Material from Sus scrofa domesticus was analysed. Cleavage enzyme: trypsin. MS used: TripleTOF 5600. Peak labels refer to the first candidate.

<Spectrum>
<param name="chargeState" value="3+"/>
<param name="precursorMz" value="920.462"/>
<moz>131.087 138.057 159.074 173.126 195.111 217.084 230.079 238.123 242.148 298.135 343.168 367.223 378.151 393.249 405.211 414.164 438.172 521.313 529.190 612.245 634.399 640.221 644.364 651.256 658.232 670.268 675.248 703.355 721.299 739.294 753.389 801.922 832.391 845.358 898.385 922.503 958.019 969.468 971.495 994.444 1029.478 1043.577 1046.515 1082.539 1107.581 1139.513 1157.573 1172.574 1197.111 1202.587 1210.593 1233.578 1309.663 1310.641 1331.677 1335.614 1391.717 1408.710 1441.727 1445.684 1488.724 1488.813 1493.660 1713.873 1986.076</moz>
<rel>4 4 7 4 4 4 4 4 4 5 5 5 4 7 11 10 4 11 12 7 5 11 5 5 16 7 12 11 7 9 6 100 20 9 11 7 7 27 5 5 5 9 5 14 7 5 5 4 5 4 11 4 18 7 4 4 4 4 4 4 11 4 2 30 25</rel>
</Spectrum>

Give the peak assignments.
703.355 is y6, 832.391 is y7, 969.468 is y8, 1082.539 is y9, 1210.593 is y10, 1309.663 is y11, 1408.710 is y12, 753.389 is y13 2+, 801.922 is y14 2+, 922.503 is y16 2+, 958.019 is y17 2+, 1986.076 is y18, 1107.581 is y20 2+, 159.074 is b2, 675.248 is b7, 845.358 is b9, 1029.478 is b11, 1391.717 is y12-NH3, 1713.873 is y15-NH3, 414.164 is b5-H2O, 529.190 is b6-NH3, 658.232 is b7-NH3, 898.385 is b10-H2O, 1139.513 is b12-H2O, 195.111 is int. PP, 230.079 is int. DN, 242.148 is int. LQ, 393.249 is int. PPVV, 438.172 is int. HEGN

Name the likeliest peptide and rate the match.
GTGTDNEVAALQPPVVQLHEGNPYPR
Confidence: 0.99
Also possible: -

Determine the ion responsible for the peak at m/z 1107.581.
The identity of the m/z 1107.581 peak is y20 2+: the last 20 residues (EVAALQPPVVQLHEGNPYPR), charge 2+.